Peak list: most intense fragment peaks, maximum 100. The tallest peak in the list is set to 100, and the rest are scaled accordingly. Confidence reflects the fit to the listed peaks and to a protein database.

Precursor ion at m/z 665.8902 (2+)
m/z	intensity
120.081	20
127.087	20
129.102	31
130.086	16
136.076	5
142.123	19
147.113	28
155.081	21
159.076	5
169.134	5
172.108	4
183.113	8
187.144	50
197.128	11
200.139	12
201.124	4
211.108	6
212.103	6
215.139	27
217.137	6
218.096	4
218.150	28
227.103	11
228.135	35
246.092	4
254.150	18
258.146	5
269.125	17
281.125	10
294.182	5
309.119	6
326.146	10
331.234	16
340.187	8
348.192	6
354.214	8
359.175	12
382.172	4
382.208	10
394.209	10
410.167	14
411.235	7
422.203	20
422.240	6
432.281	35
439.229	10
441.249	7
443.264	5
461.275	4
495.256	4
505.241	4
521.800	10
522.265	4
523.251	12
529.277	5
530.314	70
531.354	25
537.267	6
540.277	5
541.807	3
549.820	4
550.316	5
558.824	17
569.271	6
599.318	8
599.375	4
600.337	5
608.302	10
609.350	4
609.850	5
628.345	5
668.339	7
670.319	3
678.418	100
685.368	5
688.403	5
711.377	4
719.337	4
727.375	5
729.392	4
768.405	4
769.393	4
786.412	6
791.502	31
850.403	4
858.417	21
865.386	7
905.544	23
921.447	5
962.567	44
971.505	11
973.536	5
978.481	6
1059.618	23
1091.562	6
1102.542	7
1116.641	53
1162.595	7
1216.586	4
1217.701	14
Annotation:
y1 +K 147.113
y2 +A 218.150
y3 +L 331.234
y4 +T 432.281
y5 +V 531.354
y6 +F 678.418
y7 +I 791.502
y8 +N 905.544
y9 +G 962.567
y10 +P 1059.618
y10^2 530.314
y11 +G 1116.641
y11^2 558.824
y12^2 +T 609.350
b2 +IT 215.139
b6 540.277
y1-H2O 129.102
y1-NH3 130.086
y2-H2O 200.139
y2-NH3 201.124
y10-NH3^2 521.800
y11-H2O^2 549.820
y11-NH3^2 550.316
y12-H2O^2 600.337
b2-H2O 197.128
b3-H2O 254.150
b6-H2O 522.265
b6-NH3 523.251
a2 187.144
internal-GP-CO 127.087
internal-GP 155.081
internal-TG 159.076
internal-GPG 212.103
internal-PGN 269.125
internal-GPGN 326.146
internal-FVT 348.192
internal-PGNI 382.208
internal-IFVT 461.275
internal-PGNIF 529.277
internal-PGNIFV 628.345
F immonium 120.081
y12^2 M+1 609.850
Assignment: ITGPGNIFVTLAK
Probability: 99%
Modified residues: none | Molecular formula: C62H103N15O17 | Error: +0.2 ppm | Intensity explained: 66% | Bond coverage: 12 of 12 | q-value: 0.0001 | From protein: Histidinol dehydrogenase (hisD, A0A857DL73) | Protein's organism: Dehalobacter restrictus | Residues whose order the peaks leave open: none
Looks chimeric with: INMIMQSAFFK (2+), giving b2 228.135, y2 294.182, b3 359.175, y3 441.249, y5 599.318, y6 727.375, y7 858.417, y8 971.505, y9 1102.542, y10 1216.586

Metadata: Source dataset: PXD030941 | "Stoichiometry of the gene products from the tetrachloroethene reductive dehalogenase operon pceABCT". The sample originates from Dehalobacter restrictus. Digested with trypsin. The fragmentation method was HCD, and the measurements were made on Orbitrap Exploris 480.